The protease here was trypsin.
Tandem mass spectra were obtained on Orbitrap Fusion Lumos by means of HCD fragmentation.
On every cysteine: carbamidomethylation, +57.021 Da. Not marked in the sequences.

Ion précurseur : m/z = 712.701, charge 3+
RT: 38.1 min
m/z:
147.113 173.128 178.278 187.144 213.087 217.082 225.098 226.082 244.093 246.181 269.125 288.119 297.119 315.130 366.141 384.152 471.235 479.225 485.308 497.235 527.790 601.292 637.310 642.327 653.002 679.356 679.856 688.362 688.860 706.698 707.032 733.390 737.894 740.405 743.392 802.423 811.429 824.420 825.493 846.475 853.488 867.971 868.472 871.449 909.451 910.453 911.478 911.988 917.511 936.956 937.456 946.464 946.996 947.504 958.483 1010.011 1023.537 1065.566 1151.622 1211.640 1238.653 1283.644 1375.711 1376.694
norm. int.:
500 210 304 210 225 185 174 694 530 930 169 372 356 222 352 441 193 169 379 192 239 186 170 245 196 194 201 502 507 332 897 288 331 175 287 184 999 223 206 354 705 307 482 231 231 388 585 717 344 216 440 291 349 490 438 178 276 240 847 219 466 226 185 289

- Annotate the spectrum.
  147.113 y1, 246.181 y2, 733.390 y6, 846.475 y7, 917.511 y8, 527.790 y9^2, 1151.622 y10, 1238.653 y11, 1375.711 y12, 688.362 y12^2, 737.894 y13^2, 811.429 y14^2, 867.971 y15^2, 244.093 b2, 315.130 b3, 824.420 b15^2, 679.356 y12-H2O^2, 802.423 y14-H2O^2, 226.082 b2-H2O, 297.119 b3-H2O, 384.152 b4-H2O, 497.235 b5-H2O, 601.292 b11-H2O^2, 936.956 b17-H2O^2, 937.456 b17-NH3^2, 706.698 precursor-H2O^3, 707.032 precursor-NH3^3, 225.098 internal HS, 471.235 internal FVHS, 679.856 y12-H2O^2+i, 688.860 y12^2+i, 868.472 y15^2+i

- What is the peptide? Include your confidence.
  ENASIFVHSPHALMLQDVK - confident, 99%
Apparently also in the isolation window: APSRQISLPDLSQEEPQLK, charge 3, m/z 712.71; its peaks: 485.308 y4, 740.405 b7, 743.392 y6, 853.488 b8, 871.449 y7, 958.483 y8, 1065.566 b10, 1283.644 y11